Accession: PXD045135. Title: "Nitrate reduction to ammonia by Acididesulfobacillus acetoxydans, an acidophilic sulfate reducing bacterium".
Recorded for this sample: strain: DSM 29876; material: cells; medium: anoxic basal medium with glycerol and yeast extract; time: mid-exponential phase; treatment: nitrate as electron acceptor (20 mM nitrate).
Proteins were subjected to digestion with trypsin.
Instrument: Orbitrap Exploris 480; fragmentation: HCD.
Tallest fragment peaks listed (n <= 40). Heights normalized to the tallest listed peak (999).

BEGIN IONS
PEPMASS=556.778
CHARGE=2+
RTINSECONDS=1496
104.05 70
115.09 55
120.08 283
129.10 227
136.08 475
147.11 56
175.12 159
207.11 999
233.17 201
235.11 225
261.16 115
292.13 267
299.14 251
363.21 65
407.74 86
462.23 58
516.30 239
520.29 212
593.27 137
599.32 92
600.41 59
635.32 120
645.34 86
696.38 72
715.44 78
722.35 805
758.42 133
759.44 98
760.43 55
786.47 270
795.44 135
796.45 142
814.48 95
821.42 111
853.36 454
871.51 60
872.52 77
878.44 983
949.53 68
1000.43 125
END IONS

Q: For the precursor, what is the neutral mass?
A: That works out to 1111.541 Da: (m/z − 1.00728) × 2.

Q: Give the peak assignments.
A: 104.05 = immonium M | 120.08 = immonium F | 175.12 = y1+ | 207.11 = a2+ | 235.11 = b2+ | 292.13 = b3+ | 520.29 = y4+ | 635.32 = y5+ | 722.35 = y6+ | 821.42 = y7+ | 878.44 = y8+

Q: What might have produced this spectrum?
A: SFGVSDMTIR
Match confidence: confident, 99%
Likely interfering peptide: AAAAKADPVILEPIMR (3+), giving 516.30 = y4+ | 599.32 = b7+ | 645.34 = y5+ | 696.38 = b8+ | 758.42 = y6+ | 795.44 = b9+ | 871.51 = y7+